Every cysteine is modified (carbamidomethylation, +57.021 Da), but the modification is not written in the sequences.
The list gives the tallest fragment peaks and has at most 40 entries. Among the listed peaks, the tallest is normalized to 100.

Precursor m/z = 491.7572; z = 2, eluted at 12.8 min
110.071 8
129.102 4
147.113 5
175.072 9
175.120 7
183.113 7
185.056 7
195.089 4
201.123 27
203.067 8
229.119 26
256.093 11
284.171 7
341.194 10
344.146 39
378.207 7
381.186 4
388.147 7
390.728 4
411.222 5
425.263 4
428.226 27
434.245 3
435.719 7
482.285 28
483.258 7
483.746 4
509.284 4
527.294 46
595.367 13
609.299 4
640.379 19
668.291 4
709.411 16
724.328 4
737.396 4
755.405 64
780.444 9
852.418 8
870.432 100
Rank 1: DSANIGHLR
Confidence: firm, 99%
Elemental formula: C40H67N15O14 | Precursor error: +0.7 ppm | Bond coverage: 7 of 8 | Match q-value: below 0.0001 | Protein: Intermembrane lipid transfer protein VPS13C (Vps13c, Q8BX70) | Residues: 3696-3704 | Order not fixed by the main ion series: H7-L8
Explained peaks: 110.07 (H immonium), 175.07 (a2), 175.12 (y1), 185.06 (b2-H2O), 203.07 (b2), 256.09 (b3-H2O), 388.15 (b4), 390.73 (y7++), 425.26 (y3), 434.25 (y8++), 482.29 (y4), 595.37 (y5), 709.41 (y6), 780.44 (y7)

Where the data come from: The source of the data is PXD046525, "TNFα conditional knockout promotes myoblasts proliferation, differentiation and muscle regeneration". This one is from Mus musculus. Conditions of this sample: material: primary myoblasts; genotype: floxed control (Tnf flox); time: 2 days differentiation; extract: cytoplasmic protein fraction. Protease for the digest: trypsin. MS/MS on Orbitrap Exploris 480, fragmentation by HCD.